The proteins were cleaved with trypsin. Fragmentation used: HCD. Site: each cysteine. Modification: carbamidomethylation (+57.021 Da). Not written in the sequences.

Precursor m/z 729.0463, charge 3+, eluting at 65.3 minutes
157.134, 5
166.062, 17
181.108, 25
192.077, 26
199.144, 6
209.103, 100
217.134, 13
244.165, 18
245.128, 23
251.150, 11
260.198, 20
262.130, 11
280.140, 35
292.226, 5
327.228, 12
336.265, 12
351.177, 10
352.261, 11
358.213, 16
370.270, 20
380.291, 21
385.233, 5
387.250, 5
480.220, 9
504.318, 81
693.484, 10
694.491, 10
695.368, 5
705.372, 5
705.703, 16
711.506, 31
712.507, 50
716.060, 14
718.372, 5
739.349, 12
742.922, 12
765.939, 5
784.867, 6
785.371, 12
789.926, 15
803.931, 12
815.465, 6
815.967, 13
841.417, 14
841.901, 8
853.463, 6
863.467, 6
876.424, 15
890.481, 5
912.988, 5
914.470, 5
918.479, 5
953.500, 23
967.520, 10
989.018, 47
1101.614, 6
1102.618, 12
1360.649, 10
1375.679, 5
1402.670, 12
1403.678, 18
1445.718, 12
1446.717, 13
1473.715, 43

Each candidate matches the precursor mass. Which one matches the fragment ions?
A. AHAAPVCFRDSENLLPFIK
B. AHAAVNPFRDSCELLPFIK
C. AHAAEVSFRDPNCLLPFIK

Candidate C: AHAAEVSFRDPNCLLPFIK. Ion matches (b and y): 9 for A, 9 for B and 13 for C.

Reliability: 99%
Ions assigned: 209.103 = b2; 504.318 = y4; 989.018 = y17^2; 280.140 = b3; 181.108 = a2; 953.500 = y16^2; 260.198 = y2; 358.213 = int LPF; 841.417 = b15^2; 803.931 = y13^2; 262.130 = b3-H2O; 351.177 = b4; 480.220 = b5; 853.463 = y14^2; 1101.614 = y9; 784.867 = b14^2; 705.372 = y18^3